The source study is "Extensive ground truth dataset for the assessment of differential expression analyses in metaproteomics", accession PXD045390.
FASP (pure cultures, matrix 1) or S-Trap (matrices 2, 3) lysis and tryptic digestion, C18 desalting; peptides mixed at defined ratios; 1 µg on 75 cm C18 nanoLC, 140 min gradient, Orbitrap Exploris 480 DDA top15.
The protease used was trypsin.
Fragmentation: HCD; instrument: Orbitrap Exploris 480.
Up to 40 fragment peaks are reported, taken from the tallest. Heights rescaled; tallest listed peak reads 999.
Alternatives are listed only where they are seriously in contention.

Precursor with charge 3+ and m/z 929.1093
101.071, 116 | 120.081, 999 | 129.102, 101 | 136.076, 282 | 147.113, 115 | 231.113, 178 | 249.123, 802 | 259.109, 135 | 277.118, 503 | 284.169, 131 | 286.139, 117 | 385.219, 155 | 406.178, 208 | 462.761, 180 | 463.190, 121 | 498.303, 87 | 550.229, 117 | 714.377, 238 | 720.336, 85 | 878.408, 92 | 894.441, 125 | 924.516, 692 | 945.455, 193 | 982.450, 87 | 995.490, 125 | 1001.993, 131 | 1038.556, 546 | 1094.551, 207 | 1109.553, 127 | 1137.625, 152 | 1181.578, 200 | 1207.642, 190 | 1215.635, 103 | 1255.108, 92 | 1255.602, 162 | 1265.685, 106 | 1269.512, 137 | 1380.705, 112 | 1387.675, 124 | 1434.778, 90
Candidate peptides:
1. EFFGSSQLSQFM[+15.9949]DQVNPLSEITHK, probability 99%
Precursor mass error: -0.2 ppm
Bonds covered: 15 of 23
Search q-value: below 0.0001
Observed mass: 2784.306 Da
Order not shown by the fragments: E1-F2, G4-S5, S6-Q7, S9-M12, P17-L18, S19-E20
Fragment ions:
* 120.081 = imm F
* 249.123 = a2
* 924.516 = y8
* 1038.556 = y9
* 277.118 = b2
* 714.377 = y6
* 406.178 = b3-H2O
* 1181.578 = y21(2+)
* 945.455 = y16(2+)
* 462.761 = y8(2+)
* 1255.602 = y22(2+) 13C
* 385.219 = y3
* 1137.625 = y10
* 259.109 = b2-H2O
* 284.169 = y2
* 1001.993 = y17(2+)
* 1109.553 = y19(2+)
* 550.229 = b5-H2O
* 101.071 = imm Q
* 147.113 = y1
* 1380.705 = y12
* 1265.685 = y11
* 129.102 = y1-H2O
* 1255.108 = y22(2+)
* 878.408 = b8-H2O
* 498.303 = y4